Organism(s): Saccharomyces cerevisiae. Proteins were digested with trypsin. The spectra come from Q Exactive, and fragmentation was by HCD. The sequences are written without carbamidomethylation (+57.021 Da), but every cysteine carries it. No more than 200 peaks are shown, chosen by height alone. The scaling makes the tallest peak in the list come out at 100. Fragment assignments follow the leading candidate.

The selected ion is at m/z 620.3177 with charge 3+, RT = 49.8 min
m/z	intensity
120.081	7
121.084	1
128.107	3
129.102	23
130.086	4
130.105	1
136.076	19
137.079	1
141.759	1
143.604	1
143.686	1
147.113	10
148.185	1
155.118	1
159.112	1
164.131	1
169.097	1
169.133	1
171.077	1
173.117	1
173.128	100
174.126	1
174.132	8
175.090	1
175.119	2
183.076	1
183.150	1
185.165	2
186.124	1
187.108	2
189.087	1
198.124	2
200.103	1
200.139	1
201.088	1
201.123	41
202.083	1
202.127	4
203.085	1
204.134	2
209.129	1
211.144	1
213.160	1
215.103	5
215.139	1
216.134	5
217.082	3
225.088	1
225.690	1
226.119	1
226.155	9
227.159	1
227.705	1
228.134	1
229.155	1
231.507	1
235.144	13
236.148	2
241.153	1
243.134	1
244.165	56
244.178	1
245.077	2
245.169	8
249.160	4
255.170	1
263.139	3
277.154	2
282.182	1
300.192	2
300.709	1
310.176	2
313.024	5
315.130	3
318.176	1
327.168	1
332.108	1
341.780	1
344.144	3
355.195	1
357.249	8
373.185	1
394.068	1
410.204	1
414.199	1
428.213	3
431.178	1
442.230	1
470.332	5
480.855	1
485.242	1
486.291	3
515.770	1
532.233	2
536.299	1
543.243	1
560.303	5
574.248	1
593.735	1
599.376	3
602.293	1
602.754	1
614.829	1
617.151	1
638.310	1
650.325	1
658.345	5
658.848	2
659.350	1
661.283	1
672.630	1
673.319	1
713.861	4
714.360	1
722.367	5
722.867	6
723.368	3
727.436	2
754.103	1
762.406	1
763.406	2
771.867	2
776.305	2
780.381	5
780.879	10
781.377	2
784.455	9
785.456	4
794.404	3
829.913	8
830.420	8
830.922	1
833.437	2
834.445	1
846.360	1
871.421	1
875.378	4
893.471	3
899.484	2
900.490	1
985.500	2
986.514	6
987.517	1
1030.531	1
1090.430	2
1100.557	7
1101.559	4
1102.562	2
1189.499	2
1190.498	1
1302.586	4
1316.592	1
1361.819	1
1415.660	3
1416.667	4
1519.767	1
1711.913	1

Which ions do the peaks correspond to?
y1 +K = 147.113, y2 +P = 244.165, y3 +L = 357.249, y4 +L = 470.332, y5 +E = 599.376, y7 +GA = 727.436, y8 +G = 784.455, y9 +N[+0.9840] = 899.484, y10 +S = 986.514, y11 +N = 1100.557, y12 2+ +K = 614.829, y13 2+ +S = 658.345, y14 2+ +E = 722.867, y15 2+ +D = 780.381, y16 2+ +V = 829.913, b2 +SL = 201.123, b3 +V = 300.192, y1-H2O = 129.102, y1-NH3 = 130.086, y2-H2O = 226.155, y14-H2O 2+ = 713.861, y15-NH3 2+ = 771.867, b3-H2O = 282.182, b8-H2O 2+ = 428.213, a2 = 173.128, int. AE-H2O = 183.076, int. LP-CO = 183.150, int. LV-CO = 185.165, int. VD-CO = 187.108, int. ES-CO = 189.087, int. SK-H2O = 198.124, int. AE = 201.088, int. NS = 202.083, int. LP = 211.144, int. LV = 213.160, int. VD = 215.103, int. EL-CO = 215.139, int. SK = 216.134, int. ES = 217.082, int. EL = 243.134, int. DE = 245.077, int. GGAE = 315.130, int. DES = 332.108, int. VDE = 344.144, int. VDES = 431.178, y1-H2O isotope = 130.105, a2 isotope = 174.132, b2 isotope = 202.127, y2-H2O isotope = 227.159, y2 isotope = 245.169, y13 2+ isotope = 658.848, y13 2+ 2nd isotope = 659.350, y14-H2O 2+ isotope = 714.360, y14 2+ isotope = 723.368, y8 isotope = 785.456, y16 2+ isotope = 830.420, y16 2+ 2nd isotope = 830.922, y9 isotope = 900.490, y10 isotope = 987.517, y11 isotope = 1101.559, y11 2nd isotope = 1102.562

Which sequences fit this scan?
SLVDESKNSN[+0.9840]GGAELLPK (prob. 99%)

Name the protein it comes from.
Phosphatidylethanolamine N-methyltransferase (CHO2, P05374), residues 611 to 628.

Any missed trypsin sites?
1; cleavage was missed after K7.